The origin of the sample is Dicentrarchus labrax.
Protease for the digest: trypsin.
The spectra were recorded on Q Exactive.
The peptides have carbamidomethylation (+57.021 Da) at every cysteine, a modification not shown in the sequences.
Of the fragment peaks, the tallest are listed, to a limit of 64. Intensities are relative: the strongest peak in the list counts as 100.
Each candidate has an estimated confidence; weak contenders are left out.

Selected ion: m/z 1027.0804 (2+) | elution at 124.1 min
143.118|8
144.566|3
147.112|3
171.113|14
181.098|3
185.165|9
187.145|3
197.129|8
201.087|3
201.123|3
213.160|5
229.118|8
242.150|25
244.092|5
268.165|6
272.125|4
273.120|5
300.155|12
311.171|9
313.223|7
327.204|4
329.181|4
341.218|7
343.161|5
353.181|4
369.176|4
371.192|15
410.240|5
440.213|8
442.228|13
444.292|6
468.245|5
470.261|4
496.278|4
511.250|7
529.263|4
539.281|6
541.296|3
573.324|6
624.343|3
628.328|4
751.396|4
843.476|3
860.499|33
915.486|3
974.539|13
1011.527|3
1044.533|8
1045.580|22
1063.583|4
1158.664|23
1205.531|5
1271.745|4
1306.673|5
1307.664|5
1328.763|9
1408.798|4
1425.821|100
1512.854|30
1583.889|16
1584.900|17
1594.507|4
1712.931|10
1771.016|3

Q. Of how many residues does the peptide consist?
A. 21 residues in total.

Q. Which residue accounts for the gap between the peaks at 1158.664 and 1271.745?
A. The difference is 113.081, which corresponds to leucine or isoleucine (L/I), residue mass 113.084.

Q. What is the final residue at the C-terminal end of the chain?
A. Residue: arginine (R).

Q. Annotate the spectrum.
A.
a2+	143.118
b2+	171.113
int IV-CO	185.165
int EA	201.087
int VE-CO	201.123
int IV	213.160
int VE	229.118
b3+	242.150
int PGI	268.165
int AVE	300.155
a4+	313.223
b4+	341.218
int AAVE	371.192
y4+	444.292
b5+	470.261
b6+	541.296
b7+	628.328
y8-NH3+	843.476
y8+	860.499
y9+	974.539
y10+	1045.580
y11+	1158.664
y12+	1271.745
y13+	1328.763
y14-NH3+	1408.798
y14+	1425.821
y15+	1512.854
y16+	1583.889
y16+ M+1	1584.900
y17+	1712.931

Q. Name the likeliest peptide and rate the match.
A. VAAVEASPGIIANPFATGIVR
Confidence: 0.99

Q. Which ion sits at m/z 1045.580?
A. What appears at m/z 1045.580 is y10+, namely the last 10 residues (ANPFATGIVR), charge 1+.

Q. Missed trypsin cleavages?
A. No site was missed.

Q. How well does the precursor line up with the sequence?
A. Calculated m/z: 1027.0757; error: +4.6 ppm.

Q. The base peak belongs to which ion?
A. Identity of m/z 1425.821: y14+ - the last 14 residues (PGIIANPFATGIVR), charge 1+.